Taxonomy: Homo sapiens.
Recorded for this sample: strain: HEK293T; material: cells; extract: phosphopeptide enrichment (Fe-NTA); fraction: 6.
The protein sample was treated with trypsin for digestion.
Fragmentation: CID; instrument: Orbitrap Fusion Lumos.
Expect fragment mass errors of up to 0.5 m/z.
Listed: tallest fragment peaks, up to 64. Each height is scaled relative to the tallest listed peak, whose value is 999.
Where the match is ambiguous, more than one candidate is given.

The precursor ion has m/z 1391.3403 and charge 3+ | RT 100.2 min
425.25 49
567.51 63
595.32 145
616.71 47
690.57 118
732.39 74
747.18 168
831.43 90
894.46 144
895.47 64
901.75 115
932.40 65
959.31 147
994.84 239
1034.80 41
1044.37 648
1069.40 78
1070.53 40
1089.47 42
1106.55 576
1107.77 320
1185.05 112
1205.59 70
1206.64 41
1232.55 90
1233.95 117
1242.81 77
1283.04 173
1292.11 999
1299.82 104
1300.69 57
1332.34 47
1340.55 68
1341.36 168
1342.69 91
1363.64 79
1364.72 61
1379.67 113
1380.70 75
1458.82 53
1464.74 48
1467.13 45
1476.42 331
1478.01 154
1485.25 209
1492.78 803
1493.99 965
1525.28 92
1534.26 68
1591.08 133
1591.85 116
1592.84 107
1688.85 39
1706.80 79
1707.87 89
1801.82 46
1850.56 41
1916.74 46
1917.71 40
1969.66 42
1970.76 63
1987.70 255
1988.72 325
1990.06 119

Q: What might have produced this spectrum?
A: [+229.1629]-GTNVMVTHYFLPPDDAVPS[+79.9663]DDDLGTVPDYNQLK[+229.1629]
Estimated probability: 95%

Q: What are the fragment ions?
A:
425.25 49 ?
567.51 63 ?
595.32 145 ?
616.71 47 b9++
690.57 118 b10++
732.39 74 b5
747.18 168 b11++
831.43 90 b6
894.46 144 y5
895.47 64 y5 M+1
901.75 115 b14++
932.40 65 b7
959.31 147 b15++
994.84 239 ?
1034.80 41 ?
1044.37 648 b17++
1069.40 78 b8
1070.53 40 b8 M+1
1089.47 42 y7-NH3
1106.55 576 y7
1107.77 320 ?
1185.05 112 b20-H3PO4++
1205.59 70 y8
1206.64 41 y8 M+1
1232.55 90 b9
1233.95 117 b20++
1242.81 77 ?
1283.04 173 y21-H2O++ or b21-NH3++
1292.11 999 y21++
1299.82 104 b22-H3PO4++
1300.69 57 ?
1332.34 47 ?
1340.55 68 y22++
1341.36 168 ?
1342.69 91 ?
1363.64 79 y10
1364.72 61 y10 M+1
1379.67 113 b10
1380.70 75 b10 M+1
1458.82 53 y11-H2O
1464.74 48 a11
1467.13 45 ?
1476.42 331 y11
1478.01 154 ?
1485.25 209 ?
1492.78 803 b11
1493.99 965 ?
1525.28 92 ?
1534.26 68 ?
1591.08 133 b28-H3PO4++
1591.85 116 ?
1592.84 107 ?
1688.85 39 y13-H2O
1706.80 79 y13
1707.87 89 y13 M+1
1801.82 46 b14
1850.56 41 ?
1916.74 46 b15
1917.71 40 b15 M+1
1969.66 42 ?
1970.76 63 ?
1987.70 255 ?
1988.72 325 ?
1990.06 119 ?